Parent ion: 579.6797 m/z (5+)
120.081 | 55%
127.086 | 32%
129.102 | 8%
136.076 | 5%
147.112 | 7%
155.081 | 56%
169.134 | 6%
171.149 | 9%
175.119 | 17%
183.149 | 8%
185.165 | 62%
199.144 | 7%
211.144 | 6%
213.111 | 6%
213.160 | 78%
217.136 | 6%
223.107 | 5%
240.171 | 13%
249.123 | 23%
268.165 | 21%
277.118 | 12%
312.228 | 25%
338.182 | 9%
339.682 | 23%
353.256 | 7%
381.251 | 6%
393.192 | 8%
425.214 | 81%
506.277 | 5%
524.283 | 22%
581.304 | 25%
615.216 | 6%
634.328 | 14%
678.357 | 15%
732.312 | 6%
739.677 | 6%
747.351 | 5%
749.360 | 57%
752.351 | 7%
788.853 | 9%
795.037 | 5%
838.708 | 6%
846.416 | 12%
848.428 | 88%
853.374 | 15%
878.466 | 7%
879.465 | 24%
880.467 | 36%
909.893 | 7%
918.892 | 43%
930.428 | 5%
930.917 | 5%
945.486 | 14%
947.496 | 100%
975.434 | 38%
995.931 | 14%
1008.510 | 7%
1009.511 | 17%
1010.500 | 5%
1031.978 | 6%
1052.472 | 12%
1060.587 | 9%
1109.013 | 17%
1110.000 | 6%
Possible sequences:
#1 GPILMELQTYRYHGHSMSDPGVSYR 0.90
Modifications: none
Calculated mass: 2893.3640 Da
Mass error: -0.6 ppm
Explained intensity: 30%
Backbone bonds with an ion: 10 of 24
Neutral mass: 2893.362 Da
Explained peaks: 175.12 y1; 338.18 y2; 425.21 y3; 213.11 y3^2; 524.28 y4; 581.30 y5; 678.36 y6; 339.68 y6^2; 795.04 y20^3; 838.71 y21^3; 155.08 b2; 268.17 b3; 381.25 b4; 1109.01 b19^2; 739.68 b19^3; 506.28 y4-H2O; 127.09 a2; 240.17 a3; 353.26 a4; 136.08 immonium Y

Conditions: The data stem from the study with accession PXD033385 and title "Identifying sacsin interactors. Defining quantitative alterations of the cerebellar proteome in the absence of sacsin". The study covers Homo sapiens and Mus musculus. Sample details: strain: C57BL/6; material: cerebellum; genotype: Sacs knockout; extract: whole tissue lysate (8 M urea); method: Orbitrap Exploris 480. Digestion enzyme: trypsin. Peptides were fragmented with HCD.